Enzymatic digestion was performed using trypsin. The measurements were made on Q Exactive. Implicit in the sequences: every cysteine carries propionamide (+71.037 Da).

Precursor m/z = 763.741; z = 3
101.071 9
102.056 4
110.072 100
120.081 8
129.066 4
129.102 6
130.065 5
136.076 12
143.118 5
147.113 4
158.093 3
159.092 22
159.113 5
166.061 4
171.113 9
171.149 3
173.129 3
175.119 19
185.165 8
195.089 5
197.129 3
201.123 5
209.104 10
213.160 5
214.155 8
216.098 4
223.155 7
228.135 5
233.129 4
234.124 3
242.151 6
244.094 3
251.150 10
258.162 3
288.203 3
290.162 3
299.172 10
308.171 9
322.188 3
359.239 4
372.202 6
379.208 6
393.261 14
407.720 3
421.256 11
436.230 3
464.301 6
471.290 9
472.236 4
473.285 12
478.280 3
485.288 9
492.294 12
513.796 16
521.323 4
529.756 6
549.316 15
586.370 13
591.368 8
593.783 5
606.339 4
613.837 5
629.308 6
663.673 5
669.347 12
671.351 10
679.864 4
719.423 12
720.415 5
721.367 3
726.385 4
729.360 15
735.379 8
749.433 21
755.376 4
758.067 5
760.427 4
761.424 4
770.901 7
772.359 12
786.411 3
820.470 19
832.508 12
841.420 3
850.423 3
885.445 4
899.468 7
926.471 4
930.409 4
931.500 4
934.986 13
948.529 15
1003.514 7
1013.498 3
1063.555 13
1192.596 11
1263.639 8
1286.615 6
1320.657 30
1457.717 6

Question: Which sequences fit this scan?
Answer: LGLHAVQLHGAEDQAYINALR, probability 99%

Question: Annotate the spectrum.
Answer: 110.072 immonium H | 1320.657 y12 | 749.433 y6 | 175.119 y1 | 820.470 y7 | 513.796 b10 2+ | 549.316 b11 2+ | 948.529 y8 | 729.360 y13 2+ | 393.261 a4 | 1063.555 y9 | 934.986 y17 2+ | 586.370 y5 | 473.285 y4 | 832.508 b8 | 669.347 y18 3+ | 136.076 immonium Y | 719.423 b7 | 492.294 b5 | 421.256 b4 | 1192.596 y10 | 209.104 internal-HA | 671.351 b13 2+ | 299.172 internal-AVQ | 251.150 internal-LH | 171.113 b2 | 485.288 b9 2+ | 308.171 internal-GLH | 101.071 immonium Q | 735.379 b14 2+ | 1263.639 y11 | 591.368 b6 | 214.155 internal-QL-CO | 899.468 y16 2+ | 223.155 internal-LH-CO | 770.901 b15 2+ | 1003.514 y18 2+ | 464.301 a5 | 242.151 internal-QL | 1457.717 y13 | 379.208 internal-QLH | 228.135 internal-VQ | 143.118 a2 | 758.067 p-NH3 3+ | 195.089 internal-HG | 613.837 b12 2+ | 216.098 internal-DQ-CO | 931.500 y8-NH3 | 129.066 internal-GA | 926.471 y17-NH3 2+ | 359.239 y3 | 102.056 immonium E | 478.280 internal-VQLH | 288.203 y2 | 841.420 y15-NH3 2+ | 436.230 internal-HAVQ | 158.093 y1-NH3 | 244.094 internal-DQ | 322.188 internal-LHA